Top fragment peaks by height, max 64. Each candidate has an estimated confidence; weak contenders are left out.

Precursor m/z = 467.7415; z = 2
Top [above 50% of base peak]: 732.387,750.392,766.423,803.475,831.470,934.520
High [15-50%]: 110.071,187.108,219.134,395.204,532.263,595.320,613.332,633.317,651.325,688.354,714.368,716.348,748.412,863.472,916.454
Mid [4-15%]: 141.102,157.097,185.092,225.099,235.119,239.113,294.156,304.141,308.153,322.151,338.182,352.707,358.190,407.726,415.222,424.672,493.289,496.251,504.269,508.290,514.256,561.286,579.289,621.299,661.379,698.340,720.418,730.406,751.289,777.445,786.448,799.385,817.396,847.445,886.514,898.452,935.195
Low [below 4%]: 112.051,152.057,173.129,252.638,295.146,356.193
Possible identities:
  SPHSGLHTV (0.99)
PTMs: none
Molecular formula: C40H63N13O13
Bonds covered: 6 of 8
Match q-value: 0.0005
Protein match: Histone demethylase UTY (UTY, O14607)
Position in protein: 793-801
Ion assignments: 219.134 y2 | 356.193 y3 | 613.332 y6 | 750.392 y7 | 847.445 y8 | 185.092 b2 | 322.151 b3 | 579.289 b6 | 716.348 b7 | 817.396 b8 | 338.182 y3-H2O | 508.290 y5-H2O | 595.320 y6-H2O | 732.387 y7-H2O | 415.222 y8-H2O^2+ | 304.141 b3-H2O | 698.340 b7-H2O | 799.385 b8-H2O | 157.097 a2 | 294.156 a3 | 688.354 a7 | 395.204 internal HSGL | 110.071 immonium H

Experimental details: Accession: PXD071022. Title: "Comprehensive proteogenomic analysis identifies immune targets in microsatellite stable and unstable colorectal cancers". Sample origin: Homo sapiens. The sample: material: primary tumor tissue (colon); clinical group: colorectal adenocarcinoma; extract: HLA class I peptides (W6/32 immunoprecipitation). There was no protease digestion in this experiment. Analysis was carried out on Orbitrap Ascend.